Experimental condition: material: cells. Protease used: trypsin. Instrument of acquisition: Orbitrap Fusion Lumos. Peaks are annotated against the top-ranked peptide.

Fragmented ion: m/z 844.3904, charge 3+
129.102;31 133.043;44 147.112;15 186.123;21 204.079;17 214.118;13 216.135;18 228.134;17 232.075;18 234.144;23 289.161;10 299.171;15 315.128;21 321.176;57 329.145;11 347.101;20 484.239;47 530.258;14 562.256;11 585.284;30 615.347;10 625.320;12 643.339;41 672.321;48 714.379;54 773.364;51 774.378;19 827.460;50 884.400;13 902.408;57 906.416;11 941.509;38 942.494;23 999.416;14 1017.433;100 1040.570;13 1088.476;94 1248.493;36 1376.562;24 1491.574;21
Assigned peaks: y1 at 147.112; y2 at 234.144; y3 at 321.176; y4 at 484.239; y5 at 585.284; y6 at 672.321; y7 at 773.364; y8 at 902.408; y9 at 1017.433; y10 at 1088.476; y11 at 1248.493; y13 at 1376.562; y14 at 1491.574; b2 at 216.135; b5 at 530.258; b6 at 643.339; b7 at 714.379; b8 at 827.460; b9 at 941.509; b10 at 1040.570; y1-H2O at 129.102; y8-H2O at 884.400; y9-H2O at 999.416; b6-H2O at 625.320; a6 at 615.347; KG internal at 186.123; AC[Carbamidomethyl]-CO internal at 204.079; NV internal at 214.118; LN internal at 228.134; AC[Carbamidomethyl] internal at 232.075; ALN internal at 299.171; GEQ internal at 315.128; NVD internal at 329.145; C[Carbamidomethyl]AD internal at 347.101; C(cam) immonium at 133.043
Matches:
1) SKGEQIALNVDGAC[Carbamidomethyl]ADETSTYSSK	very strong
Monoisotopic mass: 2530.1493 Da | Matched intensity: 94% | Residues whose order the peaks leave open: S1-K2, G3-Q5, G12-A13